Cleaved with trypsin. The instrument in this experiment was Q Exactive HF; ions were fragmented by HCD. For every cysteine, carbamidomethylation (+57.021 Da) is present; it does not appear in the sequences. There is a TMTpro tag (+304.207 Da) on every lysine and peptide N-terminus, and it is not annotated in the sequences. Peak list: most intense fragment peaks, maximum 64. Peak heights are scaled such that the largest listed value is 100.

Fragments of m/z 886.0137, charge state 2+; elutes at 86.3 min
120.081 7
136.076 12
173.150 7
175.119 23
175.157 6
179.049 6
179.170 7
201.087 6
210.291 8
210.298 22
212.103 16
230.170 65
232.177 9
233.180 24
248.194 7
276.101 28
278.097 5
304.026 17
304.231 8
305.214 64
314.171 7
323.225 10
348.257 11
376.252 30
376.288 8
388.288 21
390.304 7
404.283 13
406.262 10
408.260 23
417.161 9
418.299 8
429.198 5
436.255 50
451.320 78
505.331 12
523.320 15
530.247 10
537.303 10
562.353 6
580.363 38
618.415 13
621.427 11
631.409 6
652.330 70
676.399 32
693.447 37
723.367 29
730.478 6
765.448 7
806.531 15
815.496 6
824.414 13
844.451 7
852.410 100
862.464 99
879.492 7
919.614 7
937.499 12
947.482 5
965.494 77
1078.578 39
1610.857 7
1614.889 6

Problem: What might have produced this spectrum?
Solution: MTDAELIIEK
Reliability: 0.99
Competing matches: nothing close

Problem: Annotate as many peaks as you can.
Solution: 451.320 [y(1) +K] | 580.363 [y(2) +E] | 693.447 [y(3) +I] | 806.531 [y(4) +I] | 919.614 [y(5) +L] | 436.255 [b(1) +M] | 537.303 [b(2) +T] | 652.330 [b(3) +D] | 723.367 [b(4) +A] | 852.410 [b(5) +E] | 965.494 [b(6) +L] | 1078.578 [b(7) +I] | 562.353 [y(2)-H2O] | 947.482 [b(6)-H2O] | 408.260 [a(1)] | 824.414 [a(5)] | 937.499 [a(6)] | 201.087 [int. AE] | 314.171 [int. AEL] | 417.161 [int. TDAE] | 429.198 [int. DAEL] | 305.214 [whole tag]